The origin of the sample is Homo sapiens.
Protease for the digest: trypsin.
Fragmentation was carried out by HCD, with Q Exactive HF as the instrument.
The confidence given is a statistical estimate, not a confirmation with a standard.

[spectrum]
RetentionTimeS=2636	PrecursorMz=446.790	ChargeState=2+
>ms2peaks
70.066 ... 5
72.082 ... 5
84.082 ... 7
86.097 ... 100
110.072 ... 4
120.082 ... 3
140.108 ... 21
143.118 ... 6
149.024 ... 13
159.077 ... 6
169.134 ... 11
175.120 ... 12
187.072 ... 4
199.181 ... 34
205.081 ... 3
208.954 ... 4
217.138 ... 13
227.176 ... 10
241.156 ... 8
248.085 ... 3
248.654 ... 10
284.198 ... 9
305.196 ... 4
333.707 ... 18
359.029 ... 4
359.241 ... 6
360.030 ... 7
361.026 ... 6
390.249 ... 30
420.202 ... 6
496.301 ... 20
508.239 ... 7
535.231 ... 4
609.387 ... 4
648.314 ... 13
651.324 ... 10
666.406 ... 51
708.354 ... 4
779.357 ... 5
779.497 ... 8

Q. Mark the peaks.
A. {"y1 +R": 175.12, "y2 +K[+56.0262]": 359.24, "y3 +H": 496.30, "y4 +I": 609.39, "y4++": 305.20, "y5 +G": 666.41, "y5++": 333.71, "y6 +L": 779.50, "y6++": 390.25, "b2 +IL": 227.18, "b3 +G": 284.20, "a2": 199.18, "Imm-L/I": 86.10, "Imm-H": 110.07}

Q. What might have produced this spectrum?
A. ILGIHK[+56.0262]R (fairly high)

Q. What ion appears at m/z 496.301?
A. m/z: 496.301 | Ion: y3 | Description: the last 3 residues (HKR), charge 1+